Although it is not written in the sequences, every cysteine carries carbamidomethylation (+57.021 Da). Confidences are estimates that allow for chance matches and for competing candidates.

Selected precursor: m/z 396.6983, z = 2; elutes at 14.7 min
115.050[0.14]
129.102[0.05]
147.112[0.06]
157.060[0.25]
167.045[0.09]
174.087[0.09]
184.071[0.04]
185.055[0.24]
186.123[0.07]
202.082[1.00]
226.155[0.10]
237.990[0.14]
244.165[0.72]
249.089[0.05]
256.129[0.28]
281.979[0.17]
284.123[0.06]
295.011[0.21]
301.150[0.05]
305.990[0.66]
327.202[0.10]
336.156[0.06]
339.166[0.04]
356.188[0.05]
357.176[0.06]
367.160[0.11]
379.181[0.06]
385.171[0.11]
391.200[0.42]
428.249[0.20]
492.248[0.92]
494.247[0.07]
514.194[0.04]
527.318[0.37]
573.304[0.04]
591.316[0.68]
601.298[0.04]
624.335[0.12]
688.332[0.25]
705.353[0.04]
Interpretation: SNVTM[Oxidation]PK [99%]
Modified residues: oxidation on M5
Chemical formula: C32H57N9O12S
Mass error: -3.4 ppm
Share of listed intensity explained: 68%
From protein: Gem-associated protein 2 (GEMIN2, O14893)
Organism: Homo sapiens
Neutral mass: 791.382 Da
Stretches of unproven order: none
Assignments: 129.102 y(1)-H2O+; 147.112 y(1)+; 174.087 a(2)+; 184.071 b(2)-H2O+; 185.055 b(2)-NH3+; 202.082 b(2)+; 226.155 y(2)-H2O+; 244.165 y(2)+; 249.089 internal TM[Oxidation]; 284.123 b(3)-NH3+; 301.150 b(3)+; 327.202 y(3)-CH4SO+; 385.171 b(4)-NH3+; 391.200 y(3)+; 428.249 y(4)-CH4SO+; 492.248 y(4)+; 527.318 y(5)-CH4SO+; 573.304 y(5)-H2O+; 591.316 y(5)+; 688.332 y(6)-NH3+; 705.353 y(6)+

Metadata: The biological source of the sample is Homo sapiens. How were the ions fragmented? By HCD.